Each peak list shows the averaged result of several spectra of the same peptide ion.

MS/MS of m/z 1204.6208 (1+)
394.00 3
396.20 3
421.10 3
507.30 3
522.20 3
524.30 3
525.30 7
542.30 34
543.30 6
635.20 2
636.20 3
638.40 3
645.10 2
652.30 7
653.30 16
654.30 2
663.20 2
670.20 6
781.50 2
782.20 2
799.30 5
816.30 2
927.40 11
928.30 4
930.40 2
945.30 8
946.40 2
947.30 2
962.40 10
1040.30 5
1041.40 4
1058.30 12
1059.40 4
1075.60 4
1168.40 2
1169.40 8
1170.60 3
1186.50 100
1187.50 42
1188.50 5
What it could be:
1. EIYEQPNAIK, 0.99
Chemical formula: C54H85N13O18; Matched intensity: 57%; Cleavages seen: 3 of 9; Protein: Glutamine--fructose-6-phosphate aminotransferase [isomerizing] (glmS, P17169); Protein's organism: Escherichia coli; Residues the ladder does not order: E1-I2, Y3-Q5, P6-I9
Fragment ions:
394.00 3 ?
396.20 3 ?
421.10 3 ?
507.30 3 ?
522.20 3 ?
524.30 3 ?
525.30 7 ?
542.30 34 y5
543.30 6 y5 13C
635.20 2 ?
636.20 3 ?
638.40 3 ?
645.10 2 ?
652.30 7 ?
653.30 16 y6-NH3
654.30 2 y6-NH3 13C
663.20 2 ?
670.20 6 ?
781.50 2 ?
782.20 2 ?
799.30 5 ?
816.30 2 ?
927.40 11 b8-H2O
928.30 4 b8-H2O 13C
930.40 2 ?
945.30 8 ?
946.40 2 ?
947.30 2 ?
962.40 10 y8
1040.30 5 ?
1041.40 4 ?
1058.30 12 b9
1059.40 4 b9 13C
1075.60 4 ?
1168.40 2 ?
1169.40 8 ?
1170.60 3 ?
1186.50 100 precursor-H2O
1187.50 42 ?
1188.50 5 ?

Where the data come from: This one is from Escherichia coli. Fragmentation by CID. MS2 resolution: low (0.5 m/z tolerance).